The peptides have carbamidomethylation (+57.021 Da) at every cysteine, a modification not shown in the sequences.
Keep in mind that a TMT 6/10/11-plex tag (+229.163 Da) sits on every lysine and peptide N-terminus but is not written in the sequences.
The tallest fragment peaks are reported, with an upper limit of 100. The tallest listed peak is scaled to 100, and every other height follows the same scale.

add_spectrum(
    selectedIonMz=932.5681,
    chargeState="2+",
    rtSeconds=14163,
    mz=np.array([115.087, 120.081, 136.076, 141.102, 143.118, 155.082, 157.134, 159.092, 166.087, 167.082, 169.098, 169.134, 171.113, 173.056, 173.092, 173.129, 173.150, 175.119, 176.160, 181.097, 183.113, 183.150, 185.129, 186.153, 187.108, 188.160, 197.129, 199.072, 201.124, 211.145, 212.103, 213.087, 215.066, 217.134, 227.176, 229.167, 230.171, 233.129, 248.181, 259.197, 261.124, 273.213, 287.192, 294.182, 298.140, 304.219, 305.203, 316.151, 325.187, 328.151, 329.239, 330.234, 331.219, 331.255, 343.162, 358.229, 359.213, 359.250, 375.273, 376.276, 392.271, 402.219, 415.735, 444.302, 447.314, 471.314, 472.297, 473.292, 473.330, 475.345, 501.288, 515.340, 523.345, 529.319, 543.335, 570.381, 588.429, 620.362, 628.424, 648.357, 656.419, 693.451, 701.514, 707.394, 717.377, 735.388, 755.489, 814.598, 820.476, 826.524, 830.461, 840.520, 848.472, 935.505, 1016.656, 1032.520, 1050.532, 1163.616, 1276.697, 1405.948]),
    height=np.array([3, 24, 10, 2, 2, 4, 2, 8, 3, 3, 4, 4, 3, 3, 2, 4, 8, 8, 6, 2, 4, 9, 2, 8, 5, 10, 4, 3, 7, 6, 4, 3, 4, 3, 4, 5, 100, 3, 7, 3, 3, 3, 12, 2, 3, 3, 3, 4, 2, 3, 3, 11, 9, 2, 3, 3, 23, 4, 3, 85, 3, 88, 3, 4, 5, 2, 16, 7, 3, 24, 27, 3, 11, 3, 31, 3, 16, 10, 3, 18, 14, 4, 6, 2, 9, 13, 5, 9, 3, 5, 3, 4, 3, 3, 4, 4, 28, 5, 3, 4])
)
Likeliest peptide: GDVFSLSDILLVK
Match probability: 0.99
Elemental formula: C81[13C]8H148N16[15N]2O24; Calculated monoisotopic mass: 1863.1123 Da; Intensity explained: 60%; Backbone bonds with an ion: 12 of 12; Species: Emiliania huxleyi; Measured neutral mass: 1863.122 Da; Residues whose order the peaks leave open: none
Assignments: 120.081 imm F; 173.129 internal-SL-CO; 183.113 internal-SL-H2O; 201.124 internal-SL; 227.176 internal-IL; 230.171 whole tag; 259.197 a1; 287.192 b1; 298.140 internal-LSD-H2O; 316.151 internal-LSD; 359.250 y1-NH3; 376.276 y1; 402.219 b2; 473.292 a3; 475.345 y2; 501.288 b3; 588.429 y3; 620.362 a4; 648.357 b4; 701.514 y4; 707.394 a5; 717.377 b5-H2O; 735.388 b5; 814.598 y5; 820.476 a6; 830.461 b6-H2O; 848.472 b6; 935.505 b7; 1016.656 y7; 1032.520 b8-H2O; 1050.532 b8; 1163.616 b9; 1276.697 b10

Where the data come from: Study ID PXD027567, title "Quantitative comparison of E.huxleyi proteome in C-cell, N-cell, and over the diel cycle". The sample is from Emiliania huxleyi. The digesting enzyme was trypsin. Instrument: Q Exactive HF, HCD.